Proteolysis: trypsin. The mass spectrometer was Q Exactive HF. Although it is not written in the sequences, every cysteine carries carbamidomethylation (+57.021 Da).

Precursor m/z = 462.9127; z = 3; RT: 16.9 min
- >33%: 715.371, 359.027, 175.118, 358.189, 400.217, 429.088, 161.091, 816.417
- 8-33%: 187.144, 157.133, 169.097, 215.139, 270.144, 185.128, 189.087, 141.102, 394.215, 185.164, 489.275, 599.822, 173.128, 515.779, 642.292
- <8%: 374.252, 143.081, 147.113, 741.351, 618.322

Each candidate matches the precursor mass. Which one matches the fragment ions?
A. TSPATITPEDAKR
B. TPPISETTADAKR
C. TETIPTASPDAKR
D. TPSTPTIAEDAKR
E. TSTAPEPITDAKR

Choice A, TSPATITPEDAKR. Matching b and y ions: 10 for A, 3 for B, 3 for C, 4 for D and 5 for E.

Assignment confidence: firm
Ion assignments:
mz,ion
141.102,int PA-CO
161.091,a2
169.097,int PA
175.118,y1
187.144,int TI-CO
189.087,b2
215.139,int TI
270.144,int PAT
358.189,y6 2+
374.252,y3
400.217,y11 3+
489.275,y4
515.779,y9 2+
599.822,y11 2+
618.322,y5
715.371,y6
816.417,y7